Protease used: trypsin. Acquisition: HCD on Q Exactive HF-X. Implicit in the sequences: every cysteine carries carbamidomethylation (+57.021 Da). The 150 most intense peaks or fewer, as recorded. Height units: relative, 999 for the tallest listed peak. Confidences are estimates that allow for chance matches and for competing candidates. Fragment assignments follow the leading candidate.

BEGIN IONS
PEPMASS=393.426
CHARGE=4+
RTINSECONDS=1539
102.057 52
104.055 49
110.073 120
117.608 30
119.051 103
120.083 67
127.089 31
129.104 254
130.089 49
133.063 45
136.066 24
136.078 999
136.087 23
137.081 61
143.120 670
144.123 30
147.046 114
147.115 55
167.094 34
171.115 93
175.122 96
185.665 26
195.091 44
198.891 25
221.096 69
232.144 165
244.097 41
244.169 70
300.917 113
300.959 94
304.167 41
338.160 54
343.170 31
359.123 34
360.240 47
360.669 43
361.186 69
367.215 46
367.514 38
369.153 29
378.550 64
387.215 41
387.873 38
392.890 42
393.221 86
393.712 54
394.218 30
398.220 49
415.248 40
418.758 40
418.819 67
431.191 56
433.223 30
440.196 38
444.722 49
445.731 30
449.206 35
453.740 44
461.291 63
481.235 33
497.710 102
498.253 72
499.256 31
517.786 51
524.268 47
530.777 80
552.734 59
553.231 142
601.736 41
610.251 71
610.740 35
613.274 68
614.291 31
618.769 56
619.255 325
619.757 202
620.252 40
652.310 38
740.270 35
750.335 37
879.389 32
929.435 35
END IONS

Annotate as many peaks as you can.
175.122: y1 +R | 232.144: y2 +G | 361.186: y3 +E | 498.253: y4 +H | 613.274: y5 +N[+0.9840] | 750.335: y6 +H | 879.389: y7 +E | 440.196: y7++ | 497.710: y8++ +D | 619.255: y10++ +DQ | 221.096: b2 +YG | 449.206: b4 +ID | 552.734: y9-H2O++ | 553.231: y9-NH3++ | 610.251: y10-H2O++ | 610.740: y10-NH3++ | 431.191: b4-H2O | 359.123: internal DQD | 102.057: imm. E | 110.073: imm. H | 136.078: imm. Y | 137.081: imm. Y 13C | 499.256: y4 13C | 619.757: y10++ 13C

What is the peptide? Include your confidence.
YGIDQDEHN[+0.9840]HEGR
ID confidence: high

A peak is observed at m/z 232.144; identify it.
m/z 232.144 is identified as y2, representing the last 2 residues (GR), charge 1+.

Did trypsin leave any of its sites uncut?
None were missed.